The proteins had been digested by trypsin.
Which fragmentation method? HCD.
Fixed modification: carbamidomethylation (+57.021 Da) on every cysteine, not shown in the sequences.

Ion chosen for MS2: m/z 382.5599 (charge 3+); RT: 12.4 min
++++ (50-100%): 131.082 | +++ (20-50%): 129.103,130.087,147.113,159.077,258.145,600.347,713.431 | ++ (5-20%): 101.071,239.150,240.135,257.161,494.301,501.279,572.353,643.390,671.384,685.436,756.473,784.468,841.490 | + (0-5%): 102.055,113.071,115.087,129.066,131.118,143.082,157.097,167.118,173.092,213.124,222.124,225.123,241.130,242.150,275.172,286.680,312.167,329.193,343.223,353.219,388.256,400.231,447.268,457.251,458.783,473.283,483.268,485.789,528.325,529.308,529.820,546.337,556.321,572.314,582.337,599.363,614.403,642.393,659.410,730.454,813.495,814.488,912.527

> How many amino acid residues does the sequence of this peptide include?
11 residues.

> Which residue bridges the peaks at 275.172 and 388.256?
The interval measures 113.084 and matches leucine or isoleucine (L/I), residue mass 113.084.

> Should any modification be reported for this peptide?
No.

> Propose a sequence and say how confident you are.
SAATRATVLQK
Estimated confidence: 99%

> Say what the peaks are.
- 147.113: y1
- 275.172: y2
- 388.256: y3
- 659.410: y6
- 458.783: y8 2+
- 494.301: y9 2+
- 529.820: y10 2+
- 159.077: b2
- 129.103: y1-H2O
- 130.087: y1-NH3
- 257.161: y2-H2O
- 258.145: y2-NH3
- 485.789: y9-NH3 2+
- 131.082: a2
- 115.087: AA-CO internal
- 143.082: AA internal
- 173.092: AT internal
- 242.150: LQ internal
- 329.193: ATR internal
- 400.231: AATR internal
- 101.071: imm Q

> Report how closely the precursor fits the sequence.
The expected m/z is 382.5594, making the error +1.3 ppm.

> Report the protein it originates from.
Dolichyl-diphosphooligosaccharide--protein glycosyltransferase subunit 2 (Rpn2, Q9DBG6), residues 312 to 322.

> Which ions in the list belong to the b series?
b2.